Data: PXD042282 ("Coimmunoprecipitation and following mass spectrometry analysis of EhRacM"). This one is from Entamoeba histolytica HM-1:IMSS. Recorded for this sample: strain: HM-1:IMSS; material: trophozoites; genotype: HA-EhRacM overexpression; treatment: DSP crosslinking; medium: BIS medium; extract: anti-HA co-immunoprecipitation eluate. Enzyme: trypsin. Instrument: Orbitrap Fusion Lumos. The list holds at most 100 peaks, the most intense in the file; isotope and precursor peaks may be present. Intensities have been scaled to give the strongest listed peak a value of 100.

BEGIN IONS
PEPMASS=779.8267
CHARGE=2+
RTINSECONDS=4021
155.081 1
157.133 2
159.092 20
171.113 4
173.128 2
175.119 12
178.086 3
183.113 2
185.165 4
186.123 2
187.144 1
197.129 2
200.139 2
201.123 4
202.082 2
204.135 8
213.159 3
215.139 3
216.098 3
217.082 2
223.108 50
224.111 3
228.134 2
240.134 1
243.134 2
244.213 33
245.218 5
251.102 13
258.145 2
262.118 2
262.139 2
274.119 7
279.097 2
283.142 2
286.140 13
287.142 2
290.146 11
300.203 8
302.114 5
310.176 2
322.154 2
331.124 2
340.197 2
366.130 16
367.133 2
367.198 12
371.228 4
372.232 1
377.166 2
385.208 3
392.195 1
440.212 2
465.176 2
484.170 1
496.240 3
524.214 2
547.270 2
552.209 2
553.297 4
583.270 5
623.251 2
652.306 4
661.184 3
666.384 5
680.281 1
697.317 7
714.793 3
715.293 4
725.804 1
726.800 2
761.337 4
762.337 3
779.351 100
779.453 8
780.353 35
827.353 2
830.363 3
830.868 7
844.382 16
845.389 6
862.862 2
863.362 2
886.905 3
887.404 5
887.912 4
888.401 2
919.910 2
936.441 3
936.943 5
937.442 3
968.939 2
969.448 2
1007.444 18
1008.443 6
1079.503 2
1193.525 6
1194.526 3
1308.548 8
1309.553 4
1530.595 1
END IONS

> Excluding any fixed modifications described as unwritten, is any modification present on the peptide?
The answer is no.

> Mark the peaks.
{"159.092": "immonium W", "186.123": "y2-H2O", "202.082": "int NS", "204.135": "y2", "217.082": "int SE", "223.108": "a2", "224.111": "a2 M+1", "251.102": "b2", "262.118": "int FN", "274.119": "int DW-CO", "279.097": "int YD", "302.114": "int DW", "331.124": "int NSE", "366.130": "b3", "367.133": "b3 M+1", "367.198": "y3", "465.176": "int YDW", "496.240": "y4", "524.214": "a4", "552.209": "b4", "583.270": "y5", "697.317": "y6", "827.353": "y7-NH3", "844.382": "y7", "845.389": "y7 M+1", "1007.444": "y8", "1008.443": "y8 M+1", "1193.525": "y9", "1194.526": "y9 M+1", "1308.548": "y10", "1309.553": "y10 M+1"}

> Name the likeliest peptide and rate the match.
SYDWYFNSEYGK (very high, 99%)

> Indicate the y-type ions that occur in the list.
y2, y3, y4, y5, y6, y7, y8, y9 and y10.

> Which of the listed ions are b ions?
b2, b3 and b4.